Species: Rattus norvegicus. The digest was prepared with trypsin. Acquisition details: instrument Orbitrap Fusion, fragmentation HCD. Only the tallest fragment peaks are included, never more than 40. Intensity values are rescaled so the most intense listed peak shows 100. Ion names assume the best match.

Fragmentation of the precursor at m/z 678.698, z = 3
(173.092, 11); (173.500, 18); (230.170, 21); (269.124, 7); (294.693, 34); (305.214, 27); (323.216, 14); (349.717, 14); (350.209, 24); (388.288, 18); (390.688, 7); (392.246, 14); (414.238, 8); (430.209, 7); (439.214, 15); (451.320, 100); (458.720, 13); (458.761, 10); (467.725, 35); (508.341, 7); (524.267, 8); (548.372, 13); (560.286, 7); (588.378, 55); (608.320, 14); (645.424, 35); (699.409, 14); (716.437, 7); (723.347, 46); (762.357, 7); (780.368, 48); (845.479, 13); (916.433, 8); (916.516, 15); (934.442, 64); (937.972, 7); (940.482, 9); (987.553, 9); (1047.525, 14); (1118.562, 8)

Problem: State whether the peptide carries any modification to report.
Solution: Yes. The peptide carries the following: a TMTpro tag on the N-terminus and a TMTpro tag on K14.

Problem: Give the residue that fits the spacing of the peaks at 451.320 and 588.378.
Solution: The peaks are 137.058 apart, matching histidine (H) with residue mass 137.059.

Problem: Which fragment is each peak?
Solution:
294.693 → y2 2+
305.214 → whole tag
350.209 → y3-NH3 2+
392.246 → b1
414.238 → y4-H2O 2+
451.320 → y1
458.761 → y5 2+
588.378 → y2
608.320 → b3
699.409 → y3-NH3
716.437 → y3
723.347 → b4
762.357 → b5-H2O
780.368 → b5
845.479 → y4
916.433 → b7-H2O
916.516 → y5
934.442 → b7
987.553 → y6
1047.525 → b8
1118.562 → b9

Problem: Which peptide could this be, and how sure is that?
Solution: [+304.2071]-SSEDGPGLAAEQHK[+304.2071]
Est. probability: 99%

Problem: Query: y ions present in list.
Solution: y1, y2, y3, y4, y5 and y6.

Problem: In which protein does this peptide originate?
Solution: tRNA N(3)-cytidine methyltransferase (Mettl2, A6HJX3), residues 127 to 140.

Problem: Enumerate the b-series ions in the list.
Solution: b1, b3, b4, b5, b7, b8 and b9.